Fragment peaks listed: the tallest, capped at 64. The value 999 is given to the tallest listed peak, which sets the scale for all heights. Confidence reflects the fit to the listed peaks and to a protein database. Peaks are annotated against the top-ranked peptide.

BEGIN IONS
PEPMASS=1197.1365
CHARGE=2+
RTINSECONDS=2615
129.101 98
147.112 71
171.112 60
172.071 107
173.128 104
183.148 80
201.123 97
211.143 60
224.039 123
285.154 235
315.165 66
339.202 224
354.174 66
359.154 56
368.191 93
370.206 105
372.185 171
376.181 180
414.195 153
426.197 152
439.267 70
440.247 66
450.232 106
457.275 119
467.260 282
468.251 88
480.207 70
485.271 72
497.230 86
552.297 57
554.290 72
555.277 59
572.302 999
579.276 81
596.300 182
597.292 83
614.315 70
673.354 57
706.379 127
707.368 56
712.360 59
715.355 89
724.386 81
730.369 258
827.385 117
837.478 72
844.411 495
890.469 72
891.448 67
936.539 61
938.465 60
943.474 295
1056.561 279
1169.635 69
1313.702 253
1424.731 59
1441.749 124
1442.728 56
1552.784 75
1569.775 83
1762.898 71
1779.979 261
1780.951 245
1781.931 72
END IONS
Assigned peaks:
* 129.101 = y1-H2O
* 147.112 = y1
* 171.112 = int GL
* 172.071 = int NG
* 173.128 = a2
* 183.148 = int PI-CO
* 201.123 = b2
* 211.143 = int PI
* 285.154 = int NGL
* 315.165 = b3
* 339.202 = int PIQ
* 354.174 = b4-H2O
* 359.154 = y3-NH3
* 370.206 = int IQQ
* 372.185 = b4
* 376.181 = y3
* 414.195 = int NGLE
* 426.197 = int PVND
* 457.275 = a5
* 467.260 = b5-H2O
* 468.251 = b5-NH3
* 485.271 = b5
* 554.290 = y5-H2O
* 555.277 = y5-NH3
* 572.302 = y5
* 596.300 = b6-H2O
* 597.292 = b6-NH3
* 614.315 = b6
* 673.354 = y6
* 712.360 = y7-H2O
* 730.369 = y7
* 827.385 = y8-NH3
* 844.411 = y8
* 890.469 = y17²⁺
* 943.474 = y9
* 1056.561 = y10
* 1169.635 = y11
* 1313.702 = y13
* 1424.731 = y14-NH3
* 1441.749 = y14
* 1552.784 = y15-NH3
* 1762.898 = y17-NH3
* 1779.979 = y17
Match: TVNGLEPIQQGSILVNGTPVNDK (almost certain)
Mods: none | Calculated mass: 2392.2598 Da | Precursor error: -0.6 ppm | Bond coverage: 16 of 22 | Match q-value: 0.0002 | Measured neutral mass: 2392.258 Da

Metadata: Digest: trypsin. Recorded on Q Exactive HF.